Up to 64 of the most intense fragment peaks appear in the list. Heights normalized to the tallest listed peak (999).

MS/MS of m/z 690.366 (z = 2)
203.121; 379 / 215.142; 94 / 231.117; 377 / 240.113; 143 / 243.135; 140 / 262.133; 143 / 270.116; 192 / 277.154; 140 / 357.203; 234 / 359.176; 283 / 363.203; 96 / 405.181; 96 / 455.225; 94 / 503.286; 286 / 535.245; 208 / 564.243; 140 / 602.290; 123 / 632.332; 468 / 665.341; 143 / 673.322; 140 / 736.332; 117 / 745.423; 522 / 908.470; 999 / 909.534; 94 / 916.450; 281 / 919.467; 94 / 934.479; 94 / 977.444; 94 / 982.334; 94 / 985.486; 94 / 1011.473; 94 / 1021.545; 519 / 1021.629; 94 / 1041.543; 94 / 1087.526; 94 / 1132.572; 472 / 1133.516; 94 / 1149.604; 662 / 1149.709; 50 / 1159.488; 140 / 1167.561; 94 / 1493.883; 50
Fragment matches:
503.286,y(4)+
632.332,y(5)+
745.423,y(6)+
908.470,y(7)+
1021.545,y(8)+
1149.604,y(9)+
231.117,b(2)+
359.176,b(3)+
1132.572,y(9)-NH3+
455.225,b(4)-NH3+
203.121,a(2)+
243.135,internal LE
277.154,internal LY
535.245,internal YLEE
Putative IDs: {"VMQLYLEEQVK": "almost certain"}
PTMs: none
Elemental formula: C62H102N14O19S
Share of listed intensity explained: 63%
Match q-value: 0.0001
Measured neutral mass: 1378.717 Da
Residues whose order the peaks leave open: V1-M2, E8-K11

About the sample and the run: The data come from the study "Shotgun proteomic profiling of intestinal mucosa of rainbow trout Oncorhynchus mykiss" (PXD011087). Derived from Oncorhynchus mykiss. Experimental condition: material: posterior intestinal mucosa; treatment: Yersinia ruckeri biotype 1 (CSF007-82) bath exposure; time: 3 days post exposure; extract: FASP tryptic digest. Enzyme used for proteolysis: trypsin. Measured on TripleTOF 5600.